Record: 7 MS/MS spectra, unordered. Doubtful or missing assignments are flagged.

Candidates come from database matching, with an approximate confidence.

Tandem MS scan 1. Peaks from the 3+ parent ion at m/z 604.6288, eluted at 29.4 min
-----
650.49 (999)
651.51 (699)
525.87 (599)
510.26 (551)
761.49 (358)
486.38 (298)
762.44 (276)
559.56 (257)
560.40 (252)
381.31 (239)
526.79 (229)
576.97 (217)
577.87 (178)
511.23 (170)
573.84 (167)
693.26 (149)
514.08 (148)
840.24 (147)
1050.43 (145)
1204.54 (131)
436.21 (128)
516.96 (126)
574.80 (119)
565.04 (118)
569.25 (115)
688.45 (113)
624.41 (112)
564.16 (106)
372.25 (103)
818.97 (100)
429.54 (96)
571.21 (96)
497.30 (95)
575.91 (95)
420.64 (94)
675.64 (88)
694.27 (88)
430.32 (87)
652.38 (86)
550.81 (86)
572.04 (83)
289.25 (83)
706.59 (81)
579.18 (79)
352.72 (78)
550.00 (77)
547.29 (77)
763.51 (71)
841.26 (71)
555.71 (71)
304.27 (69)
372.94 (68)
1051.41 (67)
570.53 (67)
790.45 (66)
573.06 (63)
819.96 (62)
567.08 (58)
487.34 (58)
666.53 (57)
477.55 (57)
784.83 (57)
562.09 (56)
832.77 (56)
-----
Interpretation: MLQHPGQVSASEEELR selected as M+1
Confidence in the match: doubtful, 35%
Competing matches: MLQ[Deamidated]HPGQVSASEEELR (doubtful, 30%); MLQHPGQ[Deamidated]VSASEEELR (doubtful, 20%)
Protein: Isoform 4 of Cyclic AMP-dependent transcription factor ATF-3 (ATF3, P18847-4); Position in protein: 2-17; Taxon: Homo sapiens
Ions assigned, taking the likeliest candidate:
-----
650.49 (999) <none>
651.51 (699) <none>
525.87 (599) <none>
510.26 (551) <b4 or y9++>
761.49 (358) <none>
486.38 (298) <none>
762.44 (276) <none>
559.56 (257) <none>
560.40 (252) <none>
381.31 (239) <none>
526.79 (229) <none>
576.97 (217) <none>
577.87 (178) <none>
511.23 (170) <none>
573.84 (167) <none>
693.26 (149) <none>
514.08 (148) <none>
840.24 (147) <none>
1050.43 (145) <none>
1204.54 (131) <y11>
436.21 (128) <none>
516.96 (126) <none>
574.80 (119) <none>
565.04 (118) <none>
569.25 (115) <b11++>
688.45 (113) <none>
624.41 (112) <b12-H2O++>
564.16 (106) <none>
372.25 (103) <none>
818.97 (100) <b15++>
429.54 (96) <none>
571.21 (96) <none>
497.30 (95) <none>
575.91 (95) <none>
420.64 (94) <none>
675.64 (88) <none>
694.27 (88) <none>
430.32 (87) <none>
652.38 (86) <none>
550.81 (86) <none>
572.04 (83) <none>
289.25 (83) <none>
706.59 (81) <none>
579.18 (79) <none>
352.72 (78) <none>
550.00 (77) <none>
547.29 (77) <none>
763.51 (71) <none>
841.26 (71) <none>
555.71 (71) <none>
304.27 (69) <b5++>
372.94 (68) <none>
1051.41 (67) <none>
570.53 (67) <none>
790.45 (66) <none>
573.06 (63) <none>
819.96 (62) <none>
567.08 (58) <none>
487.34 (58) <none>
666.53 (57) <none>
477.55 (57) <none>
784.83 (57) <none>
562.09 (56) <none>
832.77 (56) <none>
-----

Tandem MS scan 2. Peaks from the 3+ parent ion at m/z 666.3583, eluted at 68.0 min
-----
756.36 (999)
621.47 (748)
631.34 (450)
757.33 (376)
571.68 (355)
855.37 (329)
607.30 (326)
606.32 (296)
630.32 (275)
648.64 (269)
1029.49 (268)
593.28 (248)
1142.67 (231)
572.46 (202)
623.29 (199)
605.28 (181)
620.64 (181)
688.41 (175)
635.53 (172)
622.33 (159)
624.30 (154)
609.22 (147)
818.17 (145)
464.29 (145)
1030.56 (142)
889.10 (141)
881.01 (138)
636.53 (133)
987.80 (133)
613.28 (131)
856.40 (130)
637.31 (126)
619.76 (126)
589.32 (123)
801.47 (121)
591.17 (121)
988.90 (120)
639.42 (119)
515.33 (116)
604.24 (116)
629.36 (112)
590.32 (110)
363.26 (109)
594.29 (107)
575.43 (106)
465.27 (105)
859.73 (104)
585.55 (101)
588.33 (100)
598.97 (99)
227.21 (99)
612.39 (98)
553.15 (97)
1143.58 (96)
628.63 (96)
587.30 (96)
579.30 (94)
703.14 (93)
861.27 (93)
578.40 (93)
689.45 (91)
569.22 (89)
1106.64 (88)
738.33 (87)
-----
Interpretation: LAEQFVLLN[Deamidated]LVYETTDK
Confidence in the match: fairly confident, 95%
Competing matches: none
Modified residues: deamidation on N9; Bonds covered: 9 of 16; Protein: Anterior gradient protein 2 homolog (AGR2, O95994); Position in protein: 100-116; Taxon: Homo sapiens; Order not fixed by the main ion series: L1-F5, L8-N9, T15-K17
Ions assigned:
-----
756.36 (999) <y6>
621.47 (748) <b11++>
631.34 (450) <none>
757.33 (376) <y6 M+1>
571.68 (355) <b10++>
855.37 (329) <y7>
607.30 (326) <none>
606.32 (296) <none>
630.32 (275) <none>
648.64 (269) <none>
1029.49 (268) <b9>
593.28 (248) <y5>
1142.67 (231) <b10>
572.46 (202) <none>
623.29 (199) <none>
605.28 (181) <none>
620.64 (181) <none>
688.41 (175) <b6>
635.53 (172) <none>
622.33 (159) <none>
624.30 (154) <none>
609.22 (147) <none>
818.17 (145) <b14++>
464.29 (145) <y4>
1030.56 (142) <b9 M+1>
889.10 (141) <none>
881.01 (138) <none>
636.53 (133) <none>
987.80 (133) <none>
613.28 (131) <none>
856.40 (130) <y7 M+1>
637.31 (126) <none>
619.76 (126) <none>
589.32 (123) <b5>
801.47 (121) <b7>
591.17 (121) <none>
988.90 (120) <none>
639.42 (119) <none>
515.33 (116) <b9++>
604.24 (116) <none>
629.36 (112) <none>
590.32 (110) <none>
363.26 (109) <y3>
594.29 (107) <y5 M+1>
575.43 (106) <none>
465.27 (105) <none>
859.73 (104) <none>
585.55 (101) <none>
588.33 (100) <none>
598.97 (99) <y10++>
227.21 (99) <none>
612.39 (98) <b11-H2O++>
553.15 (97) <none>
1143.58 (96) <b10 M+1>
628.63 (96) <none>
587.30 (96) <none>
579.30 (94) <none>
703.14 (93) <b12++>
861.27 (93) <none>
578.40 (93) <none>
689.45 (91) <b6 M+1>
569.22 (89) <none>
1106.64 (88) <none>
738.33 (87) <y6-H2O>
-----

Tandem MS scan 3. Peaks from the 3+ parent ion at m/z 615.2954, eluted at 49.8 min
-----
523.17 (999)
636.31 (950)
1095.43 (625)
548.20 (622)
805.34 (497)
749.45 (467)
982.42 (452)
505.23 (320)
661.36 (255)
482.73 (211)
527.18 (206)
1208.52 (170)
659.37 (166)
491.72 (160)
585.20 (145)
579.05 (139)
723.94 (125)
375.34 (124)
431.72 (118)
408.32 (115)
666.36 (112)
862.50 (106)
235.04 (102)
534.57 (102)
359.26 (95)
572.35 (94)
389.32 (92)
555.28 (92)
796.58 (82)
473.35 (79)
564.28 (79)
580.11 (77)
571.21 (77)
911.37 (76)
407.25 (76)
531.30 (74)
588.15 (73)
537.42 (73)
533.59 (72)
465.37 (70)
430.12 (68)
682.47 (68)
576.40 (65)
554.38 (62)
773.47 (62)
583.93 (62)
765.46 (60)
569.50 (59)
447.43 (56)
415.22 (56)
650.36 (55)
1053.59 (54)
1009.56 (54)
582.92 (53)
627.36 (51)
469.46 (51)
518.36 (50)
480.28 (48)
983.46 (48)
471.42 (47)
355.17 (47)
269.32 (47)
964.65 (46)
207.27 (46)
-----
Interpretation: YAYEPADTALLLDNM[Oxidation]K
Confidence in the match: confident, 99%
Competing matches: none
Modified residues: oxidation on M15; Bonds covered: 9 of 15; Protein: Anterior gradient protein 2 homolog (AGR2, O95994); Position in protein: 150-165; Taxon: Homo sapiens; Order not fixed by the main ion series: Y1-A2, P5-T8, N14-K16
Ions assigned:
-----
523.17 (999) <y4>
636.31 (950) <y5>
1095.43 (625) <b10>
548.20 (622) <b10++>
805.34 (497) <y14++>
749.45 (467) <y6>
982.42 (452) <b9>
505.23 (320) <y4-H2O>
661.36 (255) <b12++>
482.73 (211) <b9-H2O++>
527.18 (206) <b4>
1208.52 (170) <b11>
659.37 (166) <y12++>
491.72 (160) <b9++>
585.20 (145) <none>
579.05 (139) <none>
723.94 (125) <y13++>
375.34 (124) <y6++>
431.72 (118) <y7++>
408.32 (115) <y3>
666.36 (112) <none>
862.50 (106) <y7>
235.04 (102) <b2>
534.57 (102) <none>
359.26 (95) <none>
572.35 (94) <none>
389.32 (92) <none>
555.28 (92) <none>
796.58 (82) <y14-H2O++>
473.35 (79) <none>
564.28 (79) <none>
580.11 (77) <none>
571.21 (77) <none>
911.37 (76) <b8>
407.25 (76) <none>
531.30 (74) <none>
588.15 (73) <none>
537.42 (73) <none>
533.59 (72) <none>
465.37 (70) <none>
430.12 (68) <none>
682.47 (68) <none>
576.40 (65) <none>
554.38 (62) <none>
773.47 (62) <none>
583.93 (62) <none>
765.46 (60) <none>
569.50 (59) <none>
447.43 (56) <none>
415.22 (56) <none>
650.36 (55) <y12-H2O++>
1053.59 (54) <none>
1009.56 (54) <none>
582.92 (53) <none>
627.36 (51) <none>
469.46 (51) <none>
518.36 (50) <none>
480.28 (48) <none>
983.46 (48) <b9 M+1>
471.42 (47) <none>
355.17 (47) <none>
269.32 (47) <none>
964.65 (46) <none>
207.27 (46) <none>
-----

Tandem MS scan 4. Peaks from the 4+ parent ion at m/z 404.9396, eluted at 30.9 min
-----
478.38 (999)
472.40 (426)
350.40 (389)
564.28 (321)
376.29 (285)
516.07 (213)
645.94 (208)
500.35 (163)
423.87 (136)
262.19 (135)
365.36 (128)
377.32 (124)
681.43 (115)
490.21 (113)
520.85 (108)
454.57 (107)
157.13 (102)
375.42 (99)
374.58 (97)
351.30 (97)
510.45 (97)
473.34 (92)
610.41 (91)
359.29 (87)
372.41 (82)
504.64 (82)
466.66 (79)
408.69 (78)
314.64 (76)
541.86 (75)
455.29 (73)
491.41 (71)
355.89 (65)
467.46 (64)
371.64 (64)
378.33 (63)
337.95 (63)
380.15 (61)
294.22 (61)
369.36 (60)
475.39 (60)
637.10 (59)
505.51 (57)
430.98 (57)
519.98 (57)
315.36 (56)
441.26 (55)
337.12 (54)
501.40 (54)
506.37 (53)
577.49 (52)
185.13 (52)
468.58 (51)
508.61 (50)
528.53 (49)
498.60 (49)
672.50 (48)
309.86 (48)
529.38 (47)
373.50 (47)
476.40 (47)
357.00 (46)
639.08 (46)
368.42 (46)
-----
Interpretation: ALAAAGYDVEKNNSR + a calcium ion in place of two protons (+37.947 Da) (site open)
Confidence in the match: fairly confident, 90%
Competing matches: none
Ions assigned:
-----
478.38 (999) <y13+++>
472.40 (426) <y13-H2O+++ or y4-H2O>
350.40 (389) <none>
564.28 (321) <b11++>
376.29 (285) <y3>
516.07 (213) <y14+++>
645.94 (208) <y11++>
500.35 (163) <y8++ or b10++>
423.87 (136) <y7++>
262.19 (135) <y2>
365.36 (128) <none>
377.32 (124) <none>
681.43 (115) <y12++>
490.21 (113) <y4>
520.85 (108) <none>
454.57 (107) <none>
157.13 (102) <a2 or y1-H2O>
375.42 (99) <none>
374.58 (97) <none>
351.30 (97) <none>
510.45 (97) <none>
473.34 (92) <none>
610.41 (91) <y10++>
359.29 (87) <y3-NH3>
372.41 (82) <none>
504.64 (82) <none>
466.66 (79) <none>
408.69 (78) <none>
314.64 (76) <none>
541.86 (75) <none>
455.29 (73) <b6>
491.41 (71) <none>
355.89 (65) <none>
467.46 (64) <none>
371.64 (64) <none>
378.33 (63) <none>
337.95 (63) <none>
380.15 (61) <none>
294.22 (61) <none>
369.36 (60) <none>
475.39 (60) <none>
637.10 (59) <none>
505.51 (57) <none>
430.98 (57) <none>
519.98 (57) <none>
315.36 (56) <none>
441.26 (55) <none>
337.12 (54) <none>
501.40 (54) <none>
506.37 (53) <none>
577.49 (52) <none>
185.13 (52) <b2>
468.58 (51) <none>
508.61 (50) <none>
528.53 (49) <none>
498.60 (49) <none>
672.50 (48) <none>
309.86 (48) <none>
529.38 (47) <none>
373.50 (47) <none>
476.40 (47) <none>
357.00 (46) <none>
639.08 (46) <none>
368.42 (46) <none>
-----

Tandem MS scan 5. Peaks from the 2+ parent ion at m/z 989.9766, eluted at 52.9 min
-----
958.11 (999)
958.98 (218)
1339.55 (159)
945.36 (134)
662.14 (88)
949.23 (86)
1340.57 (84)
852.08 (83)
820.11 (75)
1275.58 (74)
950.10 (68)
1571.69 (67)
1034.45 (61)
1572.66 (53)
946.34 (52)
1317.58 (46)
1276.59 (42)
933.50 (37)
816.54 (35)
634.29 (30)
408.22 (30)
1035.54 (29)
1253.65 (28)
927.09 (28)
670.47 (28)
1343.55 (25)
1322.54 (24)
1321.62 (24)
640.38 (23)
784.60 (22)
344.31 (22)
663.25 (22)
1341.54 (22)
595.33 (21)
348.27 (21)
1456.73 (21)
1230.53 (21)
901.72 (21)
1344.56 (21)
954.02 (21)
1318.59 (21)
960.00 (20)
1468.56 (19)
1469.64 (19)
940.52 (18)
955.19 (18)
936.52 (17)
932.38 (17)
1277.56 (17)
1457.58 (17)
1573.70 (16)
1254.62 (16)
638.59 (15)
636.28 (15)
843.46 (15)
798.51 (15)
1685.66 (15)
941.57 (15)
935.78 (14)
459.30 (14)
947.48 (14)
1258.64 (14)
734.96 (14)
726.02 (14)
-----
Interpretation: LYAYEPADTALLLDNM[Oxidation]K with a sodium ion in place of a proton (+21.982 Da) (unlocalised)
Confidence in the match: fairly confident, 90%
Competing matches: none
Protein: Anterior gradient protein 2 homolog (AGR2, O95994); Position in protein: 149-165; Taxon: Homo sapiens
Ions assigned:
-----
958.11 (999) <none>
958.98 (218) <none>
1339.55 (159) <y12>
945.36 (134) <b8>
662.14 (88) <none>
949.23 (86) <none>
1340.57 (84) <y12 M+1>
852.08 (83) <y15++>
820.11 (75) <none>
1275.58 (74) <none>
950.10 (68) <none>
1571.69 (67) <b14>
1034.45 (61) <y9>
1572.66 (53) <b14 M+1>
946.34 (52) <b8 M+1>
1317.58 (46) <none>
1276.59 (42) <none>
933.50 (37) <y8>
816.54 (35) <y14++>
634.29 (30) <none>
408.22 (30) <y3>
1035.54 (29) <y9 M+1>
1253.65 (28) <none>
927.09 (28) <none>
670.47 (28) <y12++>
1343.55 (25) <b12>
1322.54 (24) <y12-NH3>
1321.62 (24) <y12-H2O>
640.38 (23) <b5>
784.60 (22) <none>
344.31 (22) <none>
663.25 (22) <none>
1341.54 (22) <none>
595.33 (21) <none>
348.27 (21) <b3>
1456.73 (21) <b13>
1230.53 (21) <b11>
901.72 (21) <none>
1344.56 (21) <b12 M+1>
954.02 (21) <none>
1318.59 (21) <none>
960.00 (20) <none>
1468.56 (19) <none>
1469.64 (19) <none>
940.52 (18) <none>
955.19 (18) <none>
936.52 (17) <none>
932.38 (17) <none>
1277.56 (17) <none>
1457.58 (17) <b13 M+1>
1573.70 (16) <none>
1254.62 (16) <none>
638.59 (15) <none>
636.28 (15) <y5>
843.46 (15) <none>
798.51 (15) <none>
1685.66 (15) <none>
941.57 (15) <none>
935.78 (14) <none>
459.30 (14) <none>
947.48 (14) <none>
1258.64 (14) <none>
734.96 (14) <none>
726.02 (14) <none>
-----

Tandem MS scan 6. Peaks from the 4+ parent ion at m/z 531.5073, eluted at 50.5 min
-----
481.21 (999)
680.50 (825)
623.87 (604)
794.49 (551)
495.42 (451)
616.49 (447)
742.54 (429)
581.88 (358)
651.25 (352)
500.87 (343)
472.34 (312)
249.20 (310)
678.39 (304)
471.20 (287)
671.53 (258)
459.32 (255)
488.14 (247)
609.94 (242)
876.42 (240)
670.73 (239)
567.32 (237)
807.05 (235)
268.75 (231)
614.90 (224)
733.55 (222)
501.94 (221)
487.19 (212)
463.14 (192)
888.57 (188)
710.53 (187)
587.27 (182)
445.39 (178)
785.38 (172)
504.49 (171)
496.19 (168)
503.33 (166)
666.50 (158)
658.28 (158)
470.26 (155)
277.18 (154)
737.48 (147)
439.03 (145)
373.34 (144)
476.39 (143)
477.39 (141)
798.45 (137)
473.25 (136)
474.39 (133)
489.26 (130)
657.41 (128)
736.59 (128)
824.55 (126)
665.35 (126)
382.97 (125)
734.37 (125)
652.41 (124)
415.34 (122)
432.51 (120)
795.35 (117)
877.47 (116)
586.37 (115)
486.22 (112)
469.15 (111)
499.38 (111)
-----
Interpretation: LYAYEPADTALLLDNM[Oxidation]KK with a calcium ion in place of two protons (+37.947 Da); the site is not settled
Confidence in the match: fairly confident, 90%
Competing matches: none
Protein: Anterior gradient protein 2 homolog (AGR2, O95994); Position in protein: 149-166; Taxon: Homo sapiens
Ions assigned:
-----
481.21 (999) <none>
680.50 (825) <b12++>
623.87 (604) <b11++>
794.49 (551) <b14++>
495.42 (451) <y13+++>
616.49 (447) <y16+++>
742.54 (429) <y13++>
581.88 (358) <y10++>
651.25 (352) <y5>
500.87 (343) <none>
472.34 (312) <none>
249.20 (310) <a2>
678.39 (304) <none>
471.20 (287) <none>
671.53 (258) <none>
459.32 (255) <none>
488.14 (247) <none>
609.94 (242) <none>
876.42 (240) <none>
670.73 (239) <none>
567.32 (237) <b10++>
807.05 (235) <y14++>
268.75 (231) <none>
614.90 (224) <none>
733.55 (222) <none>
501.94 (221) <none>
487.19 (212) <none>
463.14 (192) <none>
888.57 (188) <y15++>
710.53 (187) <none>
587.27 (182) <none>
445.39 (178) <none>
785.38 (172) <none>
504.49 (171) <none>
496.19 (168) <none>
503.33 (166) <none>
666.50 (158) <none>
658.28 (158) <y11++>
470.26 (155) <none>
277.18 (154) <b2>
737.48 (147) <none>
439.03 (145) <none>
373.34 (144) <none>
476.39 (143) <none>
477.39 (141) <none>
798.45 (137) <none>
473.25 (136) <none>
474.39 (133) <none>
489.26 (130) <none>
657.41 (128) <none>
736.59 (128) <none>
824.55 (126) <none>
665.35 (126) <none>
382.97 (125) <none>
734.37 (125) <none>
652.41 (124) <y5 M+1>
415.34 (122) <none>
432.51 (120) <none>
795.35 (117) <none>
877.47 (116) <none>
586.37 (115) <none>
486.22 (112) <none>
469.15 (111) <none>
499.38 (111) <none>
-----

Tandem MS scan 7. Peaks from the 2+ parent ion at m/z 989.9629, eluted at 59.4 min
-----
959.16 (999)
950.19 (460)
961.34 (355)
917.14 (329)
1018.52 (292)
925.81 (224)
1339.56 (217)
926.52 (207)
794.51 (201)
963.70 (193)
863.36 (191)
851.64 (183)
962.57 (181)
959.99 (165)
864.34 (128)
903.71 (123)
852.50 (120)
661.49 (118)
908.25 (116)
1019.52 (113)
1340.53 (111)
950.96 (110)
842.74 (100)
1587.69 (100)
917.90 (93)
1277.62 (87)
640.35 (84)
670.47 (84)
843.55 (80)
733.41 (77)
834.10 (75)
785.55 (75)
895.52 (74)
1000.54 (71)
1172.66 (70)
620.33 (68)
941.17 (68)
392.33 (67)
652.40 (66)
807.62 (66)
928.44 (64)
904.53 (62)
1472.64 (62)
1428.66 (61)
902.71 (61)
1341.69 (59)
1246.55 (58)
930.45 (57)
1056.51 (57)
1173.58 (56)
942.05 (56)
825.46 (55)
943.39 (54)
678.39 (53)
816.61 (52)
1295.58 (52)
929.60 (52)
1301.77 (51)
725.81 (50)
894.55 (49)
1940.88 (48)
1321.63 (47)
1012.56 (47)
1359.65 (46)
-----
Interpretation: LYAYEPADTALLLDNMK, carrying a calcium ion in place of two protons (+37.947 Da) at an undetermined site
Confidence in the match: fairly confident, 90%
Competing matches: none
Protein: Anterior gradient protein 2 homolog (AGR2, O95994); Position in protein: 149-165; Taxon: Homo sapiens
Ions assigned:
-----
959.16 (999) <none>
950.19 (460) <none>
961.34 (355) <b8>
917.14 (329) <none>
1018.52 (292) <y9>
925.81 (224) <none>
1339.56 (217) <y12>
926.52 (207) <none>
794.51 (201) <none>
963.70 (193) <none>
863.36 (191) <none>
851.64 (183) <none>
962.57 (181) <none>
959.99 (165) <none>
864.34 (128) <none>
903.71 (123) <none>
852.50 (120) <none>
661.49 (118) <y12-H2O++>
908.25 (116) <none>
1019.52 (113) <y9 M+1>
1340.53 (111) <y12 M+1>
950.96 (110) <none>
842.74 (100) <none>
1587.69 (100) <b14>
917.90 (93) <none>
1277.62 (87) <none>
640.35 (84) <b5>
670.47 (84) <y12++>
843.55 (80) <none>
733.41 (77) <y6>
834.10 (75) <none>
785.55 (75) <none>
895.52 (74) <none>
1000.54 (71) <y9-H2O>
1172.66 (70) <none>
620.33 (68) <y5>
941.17 (68) <none>
392.33 (67) <y3>
652.40 (66) <none>
807.62 (66) <none>
928.44 (64) <none>
904.53 (62) <none>
1472.64 (62) <b13>
1428.66 (61) <none>
902.71 (61) <none>
1341.69 (59) <none>
1246.55 (58) <b11>
930.45 (57) <none>
1056.51 (57) <none>
1173.58 (56) <none>
942.05 (56) <none>
825.46 (55) <none>
943.39 (54) <b8-H2O>
678.39 (53) <none>
816.61 (52) <y14++>
1295.58 (52) <none>
929.60 (52) <none>
1301.77 (51) <none>
725.81 (50) <y13-H2O++>
894.55 (49) <none>
1940.88 (48) <none>
1321.63 (47) <y12-H2O>
1012.56 (47) <none>
1359.65 (46) <b12>
-----

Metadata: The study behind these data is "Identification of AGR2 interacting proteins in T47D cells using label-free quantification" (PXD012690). The sample originates from Homo sapiens. Proteolysis was carried out with trypsin. The instrument was LTQ Orbitrap Velos, and the fragmentation method was CID. Fragment m/z values are accurate only to about 0.5.